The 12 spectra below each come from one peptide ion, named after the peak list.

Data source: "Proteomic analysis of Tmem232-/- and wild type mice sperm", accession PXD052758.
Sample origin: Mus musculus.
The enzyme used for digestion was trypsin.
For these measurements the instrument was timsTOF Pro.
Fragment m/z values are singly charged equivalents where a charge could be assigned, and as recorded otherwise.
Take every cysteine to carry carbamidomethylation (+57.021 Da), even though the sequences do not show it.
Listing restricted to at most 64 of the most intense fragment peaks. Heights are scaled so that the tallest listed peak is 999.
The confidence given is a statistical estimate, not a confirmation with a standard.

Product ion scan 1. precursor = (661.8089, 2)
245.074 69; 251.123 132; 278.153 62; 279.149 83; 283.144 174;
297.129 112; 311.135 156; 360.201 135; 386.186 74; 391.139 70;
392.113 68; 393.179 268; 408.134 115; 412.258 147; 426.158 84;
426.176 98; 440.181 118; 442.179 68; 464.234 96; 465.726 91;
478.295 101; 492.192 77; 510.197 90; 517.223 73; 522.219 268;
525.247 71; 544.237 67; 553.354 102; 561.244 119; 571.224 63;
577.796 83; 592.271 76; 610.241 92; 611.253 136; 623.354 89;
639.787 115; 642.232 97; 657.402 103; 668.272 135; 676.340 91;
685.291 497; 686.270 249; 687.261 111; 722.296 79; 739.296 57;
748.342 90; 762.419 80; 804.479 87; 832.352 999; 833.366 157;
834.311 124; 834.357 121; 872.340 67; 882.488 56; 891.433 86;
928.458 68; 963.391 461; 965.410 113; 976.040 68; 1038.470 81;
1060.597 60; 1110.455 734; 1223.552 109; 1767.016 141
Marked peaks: 278.153: y2+ +MK, 393.179: y3+ +D, 522.219: y4+ +E, 685.291: y5+ +Y, 832.352: y6+ +F, 963.391: y7+ +M, 1110.455: y8+ +F, 1223.552: y9+ +L, 440.181: internal FYE, 442.179: internal MFY, 571.224: internal MFYE
What it could be:
- VLFMFYEDMK (high, 99%)
Monoisotopic mass: 1321.6087 Da

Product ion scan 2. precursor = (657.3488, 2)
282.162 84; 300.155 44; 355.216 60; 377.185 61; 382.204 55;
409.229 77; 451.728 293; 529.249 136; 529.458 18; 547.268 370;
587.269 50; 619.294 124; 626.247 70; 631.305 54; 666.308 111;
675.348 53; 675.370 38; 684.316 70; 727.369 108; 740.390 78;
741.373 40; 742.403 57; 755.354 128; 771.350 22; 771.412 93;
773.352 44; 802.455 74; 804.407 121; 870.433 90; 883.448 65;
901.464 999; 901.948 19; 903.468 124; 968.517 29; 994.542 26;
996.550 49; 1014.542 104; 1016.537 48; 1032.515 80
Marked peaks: 547.268: y5+, 675.370: y6+ +K, 804.407: y7+ +E, 901.464: y8+ +P, 1014.542: y9+ +L, 300.155: b3+ +EGI, 883.448: y8-H2O+, 996.550: y9-H2O+, 684.316: internal PEKAEE
What it could be:
- EGILPEKAEEAK (fairly high, 90%)
Monoisotopic mass: 1312.6874 Da

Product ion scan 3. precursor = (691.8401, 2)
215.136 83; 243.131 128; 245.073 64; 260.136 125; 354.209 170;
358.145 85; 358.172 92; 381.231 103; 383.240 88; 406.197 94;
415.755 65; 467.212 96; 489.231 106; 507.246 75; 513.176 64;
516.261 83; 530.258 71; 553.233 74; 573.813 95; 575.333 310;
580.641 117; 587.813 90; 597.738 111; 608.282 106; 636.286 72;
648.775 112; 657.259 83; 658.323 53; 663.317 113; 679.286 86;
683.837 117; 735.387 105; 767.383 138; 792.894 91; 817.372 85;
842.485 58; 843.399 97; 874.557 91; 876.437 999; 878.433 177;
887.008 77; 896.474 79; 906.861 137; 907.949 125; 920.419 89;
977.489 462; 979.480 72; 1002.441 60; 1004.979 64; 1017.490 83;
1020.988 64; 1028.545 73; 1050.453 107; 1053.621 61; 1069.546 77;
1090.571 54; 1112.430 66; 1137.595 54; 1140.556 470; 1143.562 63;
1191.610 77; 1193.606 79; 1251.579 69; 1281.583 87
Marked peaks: 575.333: y5+, 876.437: y7+ +WD, 977.489: y8+ +T, 1140.556: y9+ +Y, 243.131: b2+ +IE, 406.197: b3+ +Y, 507.246: b4+ +T, 354.209: y3-NH3+, 1251.579: y10-H2O+, 489.231: b4-H2O+, 215.136: a2+
What it could be:
- IEYTWDGFPVR (fairly high, 90%)
Monoisotopic mass: 1381.6667 Da

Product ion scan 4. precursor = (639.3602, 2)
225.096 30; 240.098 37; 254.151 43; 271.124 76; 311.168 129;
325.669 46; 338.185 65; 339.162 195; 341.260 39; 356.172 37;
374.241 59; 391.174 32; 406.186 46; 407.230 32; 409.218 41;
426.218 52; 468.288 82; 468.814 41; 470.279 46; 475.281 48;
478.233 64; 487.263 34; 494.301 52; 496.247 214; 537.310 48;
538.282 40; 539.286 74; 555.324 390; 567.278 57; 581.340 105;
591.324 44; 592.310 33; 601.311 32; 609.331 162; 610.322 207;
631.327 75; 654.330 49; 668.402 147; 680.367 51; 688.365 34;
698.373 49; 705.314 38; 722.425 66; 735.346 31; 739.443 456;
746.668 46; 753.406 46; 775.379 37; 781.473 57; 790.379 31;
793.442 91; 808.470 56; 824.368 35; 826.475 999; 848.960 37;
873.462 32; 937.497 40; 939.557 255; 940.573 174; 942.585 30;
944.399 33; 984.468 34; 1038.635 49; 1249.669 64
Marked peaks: 468.288: y4+, 555.324: y5+ +S, 668.402: y6+ +L, 739.443: y7+ +A, 826.475: y8+ +S, 939.557: y9+ +L, 470.279: y9++, 1038.635: y10+ +V, 240.098: b2+ +[-17.0265]-QQ, 339.162: b3+ +V, 539.286: b5+ +LS, 610.322: b6+ +A, 537.310: y5-H2O+, 722.425: y7-NH3+, 808.470: y8-H2O+, 592.310: b6-H2O+, 311.168: a3+, 225.096: internal SH, 409.218: internal ALSH
What it could be:
- [-17.0265]-QQVLSALSHIAK (high, 99%)
Monoisotopic mass: 1276.7139 Da

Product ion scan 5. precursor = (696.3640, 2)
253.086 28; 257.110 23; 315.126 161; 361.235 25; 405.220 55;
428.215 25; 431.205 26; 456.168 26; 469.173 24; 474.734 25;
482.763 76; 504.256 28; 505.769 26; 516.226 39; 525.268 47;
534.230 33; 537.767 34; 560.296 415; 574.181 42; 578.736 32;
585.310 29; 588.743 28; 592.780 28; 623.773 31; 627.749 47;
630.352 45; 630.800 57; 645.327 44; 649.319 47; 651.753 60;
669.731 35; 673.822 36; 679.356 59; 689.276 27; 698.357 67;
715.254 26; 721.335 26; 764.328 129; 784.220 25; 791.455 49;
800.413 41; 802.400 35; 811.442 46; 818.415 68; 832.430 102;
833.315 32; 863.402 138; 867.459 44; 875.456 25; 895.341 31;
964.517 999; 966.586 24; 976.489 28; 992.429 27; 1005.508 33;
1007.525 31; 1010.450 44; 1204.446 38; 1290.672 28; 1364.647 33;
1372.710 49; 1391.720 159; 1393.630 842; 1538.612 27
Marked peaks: 560.296: y5+, 867.459: y8+ +GLH, 964.517: y9+ +P, 482.763: y9++, 315.126: b3+ +GEQ, 428.215: b4+ +L, 525.268: b5+ +P, 832.430: b8+ +GLH, 679.356: y6-H2O+, 1391.720: precursor+, 405.220: internal PGLH
What it could be:
- GEQLPGLHPQSTK (fairly high, 90%)
Monoisotopic mass: 1390.7205 Da

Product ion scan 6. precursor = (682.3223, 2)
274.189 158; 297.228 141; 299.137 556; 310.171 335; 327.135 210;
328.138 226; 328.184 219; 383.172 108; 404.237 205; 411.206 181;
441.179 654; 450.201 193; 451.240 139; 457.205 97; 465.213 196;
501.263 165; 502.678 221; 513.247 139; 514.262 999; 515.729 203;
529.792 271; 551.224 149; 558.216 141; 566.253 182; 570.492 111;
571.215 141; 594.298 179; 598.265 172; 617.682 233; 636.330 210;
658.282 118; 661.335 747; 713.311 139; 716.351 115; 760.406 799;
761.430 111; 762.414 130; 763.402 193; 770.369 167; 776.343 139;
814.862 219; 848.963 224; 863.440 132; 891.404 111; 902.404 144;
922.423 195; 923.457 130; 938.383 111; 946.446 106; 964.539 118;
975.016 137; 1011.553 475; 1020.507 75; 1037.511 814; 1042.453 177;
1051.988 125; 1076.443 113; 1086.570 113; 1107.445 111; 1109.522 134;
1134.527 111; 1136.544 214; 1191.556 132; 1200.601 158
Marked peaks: 310.171: y2+ +YK, 514.262: y4+ +GF, 661.335: y5+ +F, 760.406: y6+ +V, 923.457: y7+ +Y, 1037.511: y8+ +N, 327.135: b2+ +YY, 441.179: b3+ +N, 299.137: a2+
What it could be:
- YYNYVFGFYK (high, 99%)
Monoisotopic mass: 1362.6285 Da

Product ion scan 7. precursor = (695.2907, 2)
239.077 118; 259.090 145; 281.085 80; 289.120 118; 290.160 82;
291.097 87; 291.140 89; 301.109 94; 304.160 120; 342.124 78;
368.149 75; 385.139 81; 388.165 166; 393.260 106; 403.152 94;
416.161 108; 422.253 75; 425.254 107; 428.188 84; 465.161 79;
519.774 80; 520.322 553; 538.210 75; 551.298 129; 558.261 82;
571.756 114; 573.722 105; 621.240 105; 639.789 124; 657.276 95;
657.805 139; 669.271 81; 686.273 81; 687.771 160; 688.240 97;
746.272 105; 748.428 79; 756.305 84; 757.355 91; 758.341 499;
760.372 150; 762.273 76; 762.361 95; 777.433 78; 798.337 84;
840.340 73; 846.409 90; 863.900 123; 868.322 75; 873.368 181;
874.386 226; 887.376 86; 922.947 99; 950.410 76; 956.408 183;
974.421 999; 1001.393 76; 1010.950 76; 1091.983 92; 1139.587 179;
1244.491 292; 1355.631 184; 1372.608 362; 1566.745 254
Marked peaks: 558.261: y4+, 758.341: y6+ +AE, 873.368: y7+ +D, 974.421: y8+ +T, 416.161: b3+ +DNW, 428.188: y7-H2O++, 956.408: y8-H2O+, 571.756: y9-H2O++, 388.165: a3+, 686.273: precursor-H2O++
What it could be:
- DNWTDAEGYYR (fairly high, 90%)
Monoisotopic mass: 1388.5633 Da

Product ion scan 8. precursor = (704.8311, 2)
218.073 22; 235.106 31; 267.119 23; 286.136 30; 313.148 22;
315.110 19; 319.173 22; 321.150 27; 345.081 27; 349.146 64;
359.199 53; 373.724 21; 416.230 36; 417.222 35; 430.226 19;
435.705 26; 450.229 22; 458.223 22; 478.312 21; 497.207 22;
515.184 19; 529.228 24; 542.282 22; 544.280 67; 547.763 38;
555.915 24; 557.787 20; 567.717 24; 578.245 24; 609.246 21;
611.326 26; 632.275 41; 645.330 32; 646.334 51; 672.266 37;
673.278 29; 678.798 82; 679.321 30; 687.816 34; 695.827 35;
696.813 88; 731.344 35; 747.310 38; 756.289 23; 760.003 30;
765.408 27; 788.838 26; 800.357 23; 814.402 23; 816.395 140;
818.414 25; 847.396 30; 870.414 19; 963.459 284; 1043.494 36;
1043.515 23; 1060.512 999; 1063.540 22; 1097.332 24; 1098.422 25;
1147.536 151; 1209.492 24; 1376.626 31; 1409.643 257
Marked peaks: 359.199: y3+ +PSR, 416.230: y4+ +G, 544.280: y5+ +Q, 645.330: y6+ +T, 816.395: y8+ +GN, 963.459: y9+ +F, 1060.512: y10+ +P, 349.146: b4+, 1147.536: b12+, 1043.494: y10-NH3+, 632.275: b7-H2O+, 747.310: b8-NH3+, 695.827: precursor-H2O++, 235.106: internal FS
What it could be:
- GGFSPFGNTQGPSR (high, 99%)
Monoisotopic mass: 1407.6531 Da

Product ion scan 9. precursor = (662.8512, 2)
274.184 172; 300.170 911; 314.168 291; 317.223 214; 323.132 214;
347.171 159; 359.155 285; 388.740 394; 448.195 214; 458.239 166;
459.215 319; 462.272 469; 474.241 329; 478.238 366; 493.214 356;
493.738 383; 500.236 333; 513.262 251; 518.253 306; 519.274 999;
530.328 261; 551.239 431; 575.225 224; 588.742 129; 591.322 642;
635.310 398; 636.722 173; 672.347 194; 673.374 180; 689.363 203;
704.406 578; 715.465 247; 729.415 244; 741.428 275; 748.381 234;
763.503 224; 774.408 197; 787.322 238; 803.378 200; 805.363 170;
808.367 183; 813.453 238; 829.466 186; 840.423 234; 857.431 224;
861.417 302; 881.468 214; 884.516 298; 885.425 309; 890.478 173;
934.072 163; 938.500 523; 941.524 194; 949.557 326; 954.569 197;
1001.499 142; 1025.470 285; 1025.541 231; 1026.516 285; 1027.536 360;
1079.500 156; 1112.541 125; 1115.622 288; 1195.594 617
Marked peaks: 462.272: y4+, 591.322: y5+ +E, 704.406: y6+ +L, 938.500: y8+ +AY, 1025.541: y9+ +S, 513.262: y9++, 300.170: b2+ +IW, 458.239: b4+ +SA, 314.168: internal LEA
What it could be:
- IWSAYLEAIMK (high, 99%)
Monoisotopic mass: 1323.6897 Da

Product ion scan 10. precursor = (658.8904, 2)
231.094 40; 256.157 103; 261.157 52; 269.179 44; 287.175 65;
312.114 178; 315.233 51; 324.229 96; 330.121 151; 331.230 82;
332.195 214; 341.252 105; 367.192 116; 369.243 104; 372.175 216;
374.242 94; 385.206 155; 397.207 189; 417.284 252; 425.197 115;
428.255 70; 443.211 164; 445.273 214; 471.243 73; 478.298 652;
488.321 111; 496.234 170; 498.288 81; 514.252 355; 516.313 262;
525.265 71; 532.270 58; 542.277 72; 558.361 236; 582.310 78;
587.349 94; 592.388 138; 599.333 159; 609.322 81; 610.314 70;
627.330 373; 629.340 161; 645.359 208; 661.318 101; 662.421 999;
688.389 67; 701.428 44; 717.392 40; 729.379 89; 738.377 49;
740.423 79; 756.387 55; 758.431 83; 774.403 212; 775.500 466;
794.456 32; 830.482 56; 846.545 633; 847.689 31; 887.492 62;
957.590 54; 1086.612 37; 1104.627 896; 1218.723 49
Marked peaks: 331.230: y3+ +LAK, 478.298: y4+ +F, 662.421: y6+ +AL, 775.500: y7+ +L, 846.545: y8+ +A, 1104.627: y10+ +EE, 471.243: b4+, 542.277: b5+ +A, 957.590: y9-H2O+, 1086.612: y10-H2O+, 332.195: internal ALF, 372.175: internal LEE, 374.242: internal LFL, 385.206: internal EALA, 443.211: internal LEEA
What it could be:
- VLEEALALFLAK (high, 99%)
Monoisotopic mass: 1315.7751 Da

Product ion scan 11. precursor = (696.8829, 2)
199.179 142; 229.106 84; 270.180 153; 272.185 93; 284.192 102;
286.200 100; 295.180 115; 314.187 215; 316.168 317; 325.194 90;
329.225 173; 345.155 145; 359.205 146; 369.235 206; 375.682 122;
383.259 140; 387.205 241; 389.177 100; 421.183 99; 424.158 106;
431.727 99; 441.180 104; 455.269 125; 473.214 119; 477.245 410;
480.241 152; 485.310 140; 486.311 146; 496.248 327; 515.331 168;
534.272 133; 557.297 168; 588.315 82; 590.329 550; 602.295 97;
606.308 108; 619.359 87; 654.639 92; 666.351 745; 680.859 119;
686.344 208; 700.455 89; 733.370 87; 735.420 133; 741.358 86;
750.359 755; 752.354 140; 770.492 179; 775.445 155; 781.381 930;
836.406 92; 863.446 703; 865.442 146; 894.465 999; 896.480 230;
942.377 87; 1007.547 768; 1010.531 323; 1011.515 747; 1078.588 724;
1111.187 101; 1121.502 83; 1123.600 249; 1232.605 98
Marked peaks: 477.245: y4+, 590.329: y5+ +L, 750.359: y6+ +C, 375.682: y6++, 863.446: y7+ +L, 1010.531: y8+ +F, 1123.600: y9+ +L, 270.180: b3+ +VGI, 383.259: b4+ +L, 389.177: y3-NH3+, 345.155: internal CLA, 387.205: internal LCL, 473.214: internal CLAQ, 534.272: internal LFLC
What it could be:
- VGILFLCLAQMK (fairly high, 90%)
Monoisotopic mass: 1391.7669 Da

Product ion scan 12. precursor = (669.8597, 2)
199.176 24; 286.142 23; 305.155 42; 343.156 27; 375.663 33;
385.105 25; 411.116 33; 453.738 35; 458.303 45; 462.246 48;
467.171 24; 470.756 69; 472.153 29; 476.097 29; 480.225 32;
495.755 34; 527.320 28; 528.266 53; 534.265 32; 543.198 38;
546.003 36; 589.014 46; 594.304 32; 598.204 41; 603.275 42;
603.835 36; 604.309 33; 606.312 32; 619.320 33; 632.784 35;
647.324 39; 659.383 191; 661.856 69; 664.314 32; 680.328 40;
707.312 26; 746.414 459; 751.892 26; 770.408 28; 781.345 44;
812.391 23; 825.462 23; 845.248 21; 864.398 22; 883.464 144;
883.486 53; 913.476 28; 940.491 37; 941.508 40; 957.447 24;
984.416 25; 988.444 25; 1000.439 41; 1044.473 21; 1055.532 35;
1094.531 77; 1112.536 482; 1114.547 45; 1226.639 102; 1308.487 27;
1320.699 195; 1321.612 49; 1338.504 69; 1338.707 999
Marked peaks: 458.303: y4+, 659.383: y6+ +SN, 746.414: y7+ +S, 883.464: y8+ +H, 940.491: y9+ +G, 470.756: y9++, 1055.532: y10+ +D, 528.266: y10++, 1112.536: y11+ +G, 680.328: b7+, 462.246: y9-NH3++, 1094.531: y11-H2O+, 604.309: y12-H2O++, 864.398: b9-NH3+, 1338.707: precursor+
What it could be:
- LLGDGHSSNLGIR (high, 99%)
Monoisotopic mass: 1337.7052 Da